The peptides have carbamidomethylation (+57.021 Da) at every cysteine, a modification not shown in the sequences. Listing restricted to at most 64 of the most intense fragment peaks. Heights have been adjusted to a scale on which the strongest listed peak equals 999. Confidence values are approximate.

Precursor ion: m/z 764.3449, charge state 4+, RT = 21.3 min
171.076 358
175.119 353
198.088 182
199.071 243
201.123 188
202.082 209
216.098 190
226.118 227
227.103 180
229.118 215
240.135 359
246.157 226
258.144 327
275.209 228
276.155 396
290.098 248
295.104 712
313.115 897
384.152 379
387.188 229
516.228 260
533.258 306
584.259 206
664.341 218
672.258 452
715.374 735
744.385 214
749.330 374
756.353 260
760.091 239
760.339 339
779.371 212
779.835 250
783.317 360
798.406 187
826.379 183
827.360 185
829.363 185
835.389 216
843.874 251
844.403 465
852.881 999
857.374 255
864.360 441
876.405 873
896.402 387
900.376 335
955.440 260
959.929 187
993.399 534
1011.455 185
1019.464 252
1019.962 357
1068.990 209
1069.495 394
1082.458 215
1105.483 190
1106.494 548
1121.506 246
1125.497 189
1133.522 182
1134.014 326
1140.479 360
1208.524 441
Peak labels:
  276.155 y2 +EK
  533.258 y4 +QE
  749.330 y6 +TD
  864.360 y7 +D
  993.399 y8 +E
  1121.506 y9 +K
  1208.524 y10 +S
  826.379 y14^2
  1019.464 y17^2 +EEK
  1068.990 y18^2 +V
  1133.522 y19^2 +E
  216.098 b2 +QS
  258.144 y2-18
  387.188 y3-18
  516.228 y4-17
  198.088 b2-18
  199.071 b2-17
  313.115 b3-17
  384.152 b4-17
  672.258 b7-18
  900.376 b9-18
  760.091 p-17^4
  290.098 SSD internal
  760.339 p-17^4 M+1
  1019.962 y17^2 M+1
  1069.495 y18^2 M+1
Top hit: QSNASSDVEVEEKETNVSKEDTDQEEK (90%)
PTMs: none
Calculated monoisotopic mass: 3053.3433 Da
Precursor mass error: +2.4 ppm
Matched intensity: 42%
Cleavages seen: 12 of 26
Protein match: PC4 and SFRS1-interacting protein (Psip1, Q99JF8)
Taxon: Mus musculus
Residues the ladder does not order: Q1-S2, N3-V8, E11-K13, E14-V17, T22-D23, Q24-E25, E26-K27

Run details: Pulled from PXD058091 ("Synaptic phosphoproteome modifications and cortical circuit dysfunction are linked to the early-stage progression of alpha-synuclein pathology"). The biological material was derived from Mus musculus. Sample conditions: strain: C57; material: sensorimotor cortex homogenate; treatment: alpha-synuclein preformed fibrils; time: 3 months post-injection; extract: phosphopeptide enrichment (PolyMAC). Protease: trypsin. Spectra were acquired by HCD fragmentation; the instrument was Orbitrap Fusion Lumos.